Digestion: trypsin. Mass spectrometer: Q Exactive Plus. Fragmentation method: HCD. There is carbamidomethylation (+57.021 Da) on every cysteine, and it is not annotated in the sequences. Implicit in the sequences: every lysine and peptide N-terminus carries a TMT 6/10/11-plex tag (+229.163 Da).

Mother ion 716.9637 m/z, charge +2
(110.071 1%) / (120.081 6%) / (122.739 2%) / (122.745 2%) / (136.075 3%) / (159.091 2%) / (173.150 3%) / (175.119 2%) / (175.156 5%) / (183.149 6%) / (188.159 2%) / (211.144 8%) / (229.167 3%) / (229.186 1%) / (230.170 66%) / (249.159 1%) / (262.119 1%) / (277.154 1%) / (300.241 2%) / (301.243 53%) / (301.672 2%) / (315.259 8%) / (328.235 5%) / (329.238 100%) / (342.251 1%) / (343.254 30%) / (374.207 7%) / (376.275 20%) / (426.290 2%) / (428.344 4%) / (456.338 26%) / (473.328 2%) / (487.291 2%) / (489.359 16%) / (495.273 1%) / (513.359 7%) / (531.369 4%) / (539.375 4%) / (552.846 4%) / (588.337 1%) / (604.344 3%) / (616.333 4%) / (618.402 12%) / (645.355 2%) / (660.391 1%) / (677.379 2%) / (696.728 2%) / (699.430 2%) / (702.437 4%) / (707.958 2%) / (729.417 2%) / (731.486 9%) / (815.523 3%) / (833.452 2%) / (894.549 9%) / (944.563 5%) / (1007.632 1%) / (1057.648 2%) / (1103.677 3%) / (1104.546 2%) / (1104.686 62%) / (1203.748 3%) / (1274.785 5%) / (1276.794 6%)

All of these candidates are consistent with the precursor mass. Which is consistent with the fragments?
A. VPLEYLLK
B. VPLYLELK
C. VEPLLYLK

Answer: B (VPLYLELK).

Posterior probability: 0.99
Peak identities:
- y1, 376.275
- y2, 489.359
- y3, 618.402
- y4, 731.486
- y5, 894.549
- y6, 1007.632
- y7, 1104.686
- y7(2+), 552.846
- b1, 329.238
- b2, 426.290
- b3, 539.375
- b4, 702.437
- b5, 815.523
- b6, 944.563
- b7, 1057.648
- a1, 301.243
- p-H2O(2+), 707.958
- internal-PL-CO, 183.149
- internal-PL, 211.144
- internal-LY-CO, 249.159
- internal-LY, 277.154
- internal-PLY, 374.207
- internal-PLYL, 487.291
- internal-PLYLE, 616.333
- internal-PLYLEL, 729.417
- immonium Y, 136.075
- whole tag, 230.170